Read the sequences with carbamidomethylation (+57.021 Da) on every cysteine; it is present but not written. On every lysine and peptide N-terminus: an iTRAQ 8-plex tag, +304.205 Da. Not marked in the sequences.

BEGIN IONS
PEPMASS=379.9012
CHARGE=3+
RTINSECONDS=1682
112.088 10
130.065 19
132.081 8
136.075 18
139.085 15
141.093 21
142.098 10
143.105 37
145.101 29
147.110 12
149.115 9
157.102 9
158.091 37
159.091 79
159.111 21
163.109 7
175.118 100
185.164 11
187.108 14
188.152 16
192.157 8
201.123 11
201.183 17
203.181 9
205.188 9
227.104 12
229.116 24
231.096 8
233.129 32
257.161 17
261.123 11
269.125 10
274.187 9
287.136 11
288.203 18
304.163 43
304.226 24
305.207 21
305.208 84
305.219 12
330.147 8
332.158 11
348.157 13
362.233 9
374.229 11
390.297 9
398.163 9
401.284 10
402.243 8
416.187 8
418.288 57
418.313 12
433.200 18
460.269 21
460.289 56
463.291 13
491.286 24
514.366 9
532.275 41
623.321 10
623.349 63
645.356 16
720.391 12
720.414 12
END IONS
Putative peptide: LPYSVVR
Reliability: 60%
Runners-up: IPYSVVR 35%
The sequence fits with Ile and with Leu.
Assigned peaks for the first candidate: 112.088 = imm(R-NH3); 136.075 = imm(Y); 158.091 = y1-NH3; 175.118 = y1; 257.161 = y2-NH3; 274.187 = y2; 330.147 = internal PYS-H2O; 348.157 = internal PYS; 374.229 = parent-NH3(3+); 390.297 = a1; 460.289 = y4; 623.349 = y5; 720.414 = y6

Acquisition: The sample under study is from Felis catus. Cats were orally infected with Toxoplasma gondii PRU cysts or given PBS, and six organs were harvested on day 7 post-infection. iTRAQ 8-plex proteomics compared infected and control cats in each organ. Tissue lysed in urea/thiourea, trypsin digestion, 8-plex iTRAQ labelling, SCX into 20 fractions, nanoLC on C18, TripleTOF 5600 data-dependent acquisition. Recorded for this sample: time: 7 days post-infection. The protease here was trypsin. Spectra were acquired on TripleTOF 5600.